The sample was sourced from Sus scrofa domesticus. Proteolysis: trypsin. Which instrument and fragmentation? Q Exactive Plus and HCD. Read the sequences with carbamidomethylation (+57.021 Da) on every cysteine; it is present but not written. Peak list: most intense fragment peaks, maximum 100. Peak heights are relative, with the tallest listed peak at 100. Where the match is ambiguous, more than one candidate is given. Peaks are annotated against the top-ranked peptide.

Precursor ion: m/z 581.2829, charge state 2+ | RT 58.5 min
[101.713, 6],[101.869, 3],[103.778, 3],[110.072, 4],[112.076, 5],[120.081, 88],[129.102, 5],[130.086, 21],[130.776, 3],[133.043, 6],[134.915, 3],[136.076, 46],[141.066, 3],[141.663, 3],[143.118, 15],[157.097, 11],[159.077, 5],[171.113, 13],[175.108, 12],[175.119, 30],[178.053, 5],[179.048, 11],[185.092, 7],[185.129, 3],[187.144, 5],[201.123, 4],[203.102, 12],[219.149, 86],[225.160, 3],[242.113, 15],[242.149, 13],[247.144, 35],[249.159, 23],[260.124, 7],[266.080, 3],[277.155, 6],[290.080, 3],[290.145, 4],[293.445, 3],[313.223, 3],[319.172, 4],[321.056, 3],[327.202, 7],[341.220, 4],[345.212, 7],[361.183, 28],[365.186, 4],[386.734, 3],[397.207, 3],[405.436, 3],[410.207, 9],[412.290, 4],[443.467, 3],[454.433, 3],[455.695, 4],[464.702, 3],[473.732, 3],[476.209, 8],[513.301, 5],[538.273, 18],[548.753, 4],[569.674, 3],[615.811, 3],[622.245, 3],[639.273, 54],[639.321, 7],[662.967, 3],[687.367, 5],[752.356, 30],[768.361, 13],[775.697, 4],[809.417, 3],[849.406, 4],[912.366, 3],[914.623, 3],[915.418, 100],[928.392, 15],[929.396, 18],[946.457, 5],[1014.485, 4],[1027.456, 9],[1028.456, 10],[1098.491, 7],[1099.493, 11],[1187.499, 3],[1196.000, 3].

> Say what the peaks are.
{"175.119": "y1 +R", "290.145": "y2 +D", "361.183": "y3 +A", "476.209": "y4 +D", "639.273": "y5 +Y", "752.356": "y6 +I", "915.418": "y7 +Y", "1014.485": "y8 +V", "247.144": "b2 +FV", "410.207": "b3 +Y", "622.245": "y5-NH3", "219.149": "a2", "249.159": "YI-CO internal", "277.155": "YI internal", "120.081": "imm. F", "136.076": "imm. Y"}

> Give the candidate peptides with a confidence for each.
FVYIYDADR, 99%
Further peaks fit a co-eluting peptide: TTGLVGLAVCETPHER (3+), giving b2 203.102, b3 260.124, y4 538.273, y5 639.321, y6 768.361, y7 928.392, y8 1027.456, y9 1098.491